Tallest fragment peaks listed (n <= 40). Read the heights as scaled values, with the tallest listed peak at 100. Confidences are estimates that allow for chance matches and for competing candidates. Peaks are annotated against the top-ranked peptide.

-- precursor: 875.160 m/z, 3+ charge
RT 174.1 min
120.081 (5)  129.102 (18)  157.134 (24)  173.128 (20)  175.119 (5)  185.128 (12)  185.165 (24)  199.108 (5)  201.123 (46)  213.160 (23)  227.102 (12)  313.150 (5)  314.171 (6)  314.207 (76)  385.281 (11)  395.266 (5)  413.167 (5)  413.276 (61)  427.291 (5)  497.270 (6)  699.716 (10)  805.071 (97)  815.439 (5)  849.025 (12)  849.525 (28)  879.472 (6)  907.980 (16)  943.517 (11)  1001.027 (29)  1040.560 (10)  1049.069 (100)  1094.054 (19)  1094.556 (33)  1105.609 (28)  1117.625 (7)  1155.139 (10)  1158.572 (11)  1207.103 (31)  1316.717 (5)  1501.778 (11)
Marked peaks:
| m/z | ion |
|---|---|
| 157.13 | int(LA-CO) |
| 173.13 | a2 |
| 175.12 | y1 |
| 185.13 | int(LA) |
| 185.17 | int(LV-CO) |
| 201.12 | b2 |
| 213.16 | int(LV) |
| 313.15 | int(PNT) |
| 314.21 | b3 |
| 385.28 | a4 |
| 395.27 | b4-H2O |
| 413.28 | b4 |
| 497.27 | int(PNTLA) |
| 943.52 | y18²⁺ |
| 1040.56 | y20-NH3²⁺ |
| 1049.07 | y20²⁺ |
| 1105.61 | y21²⁺ |
| 1117.63 | y10 |
| 1155.14 | y22²⁺ |
| 1316.72 | y12 |
ID: SLLVIPNTLAVNAAQDSTDLVAKLR with an M+1 precursor
Chance of being right: 0.90
Mods: none
Chemical formula: C115H200N32O37
Theoretical neutral mass: 2621.4752 Da
Intensity explained: 57%
Backbone bonds with an ion: 8 of 24
Taxon: Homo sapiens

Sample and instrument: The biological source of the sample is Homo sapiens. Conditions of this sample: strain: K562; material: cytoplasmic fraction; extract: total protein; method: nanoLC-MS/MS Q Exactive Plus, data-dependent; fraction: unfractionated. enzyme=trypsin. Fragmentation method: HCD.